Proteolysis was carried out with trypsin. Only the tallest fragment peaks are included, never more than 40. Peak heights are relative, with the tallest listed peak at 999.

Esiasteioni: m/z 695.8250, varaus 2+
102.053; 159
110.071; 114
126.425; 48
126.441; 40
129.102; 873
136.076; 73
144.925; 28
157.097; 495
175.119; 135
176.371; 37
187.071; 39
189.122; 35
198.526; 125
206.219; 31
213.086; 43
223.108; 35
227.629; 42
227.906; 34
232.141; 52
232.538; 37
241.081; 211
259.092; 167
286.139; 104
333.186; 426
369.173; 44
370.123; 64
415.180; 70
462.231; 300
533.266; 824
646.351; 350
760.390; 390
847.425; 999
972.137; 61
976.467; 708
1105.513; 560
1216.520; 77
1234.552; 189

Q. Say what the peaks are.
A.
175.12: y1
232.14: y2
333.19: y3
462.23: y4
533.27: y5
646.35: y6
760.39: y7
847.43: y8
976.47: y9
1105.51: y10
1234.55: y11
157.10: b2
286.14: b3
415.18: b4
1216.52: b12
129.10: a2
241.08: Q(+0.98)E-H2O internal
259.09: Q(+0.98)E internal
102.05: immonium E

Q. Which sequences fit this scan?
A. GVQ(+0.98)EESNLAETGR
Reliability: confident
Not ruled out: -

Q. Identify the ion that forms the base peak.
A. It is y8 at m/z 847.425: the last 8 residues (SNLAETGR), charge 1+.

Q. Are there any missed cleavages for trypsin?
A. The peptide contains none.

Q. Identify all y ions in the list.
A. y1, y2, y3, y4, y5, y6, y7, y8, y9, y10 and y11.

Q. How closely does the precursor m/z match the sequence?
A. Calculated m/z 695.8259 implies an error of -1.3 ppm.